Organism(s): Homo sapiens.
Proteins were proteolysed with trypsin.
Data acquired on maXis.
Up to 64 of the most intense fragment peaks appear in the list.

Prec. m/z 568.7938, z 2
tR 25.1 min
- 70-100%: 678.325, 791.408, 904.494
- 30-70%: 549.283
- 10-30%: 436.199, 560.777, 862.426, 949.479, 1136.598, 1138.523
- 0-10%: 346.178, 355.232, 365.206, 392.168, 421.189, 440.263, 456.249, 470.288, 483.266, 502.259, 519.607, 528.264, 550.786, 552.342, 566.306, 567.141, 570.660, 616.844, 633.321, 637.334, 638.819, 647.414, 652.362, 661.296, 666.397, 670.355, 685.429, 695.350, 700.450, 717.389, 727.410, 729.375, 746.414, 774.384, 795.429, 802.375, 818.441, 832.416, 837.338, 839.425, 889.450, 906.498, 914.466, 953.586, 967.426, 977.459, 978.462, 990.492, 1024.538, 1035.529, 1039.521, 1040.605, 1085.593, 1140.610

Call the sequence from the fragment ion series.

The neutral mass is 1135.573 Da for the 2+ precursor at m/z 568.7938.

y ladder (C-terminus first), start = water + proton (19.018):
y ion 436.199: +417.181 = an unread stretch
y ion 549.283: +113.084 = L/I
y ion 678.325: +129.042 = E
y ion 791.408: +113.083 = L/I
y ion 904.494: +113.086 = L/I
y ion 1035.529: +131.035 = M
MH+ exceeds the last y ion by 101.05, corresponding to T

Partial sequence: TMLLEL<gap 417.181>. I and L are not distinguished.

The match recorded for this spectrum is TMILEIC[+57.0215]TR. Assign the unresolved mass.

- C[+57.0215]TR: calculated 417.179, observed 417.181
Total: 1135.573 Da calculated, 1135.573 Da from the precursor.

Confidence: very high
Peak assignments: 346.178 is b3, 436.199 is y3, 549.283 is y4, 661.296 is y5-NH3, 678.325 is y5, 774.384 is y6-NH3, 791.408 is y6, 904.494 is y7, 1035.529 is y8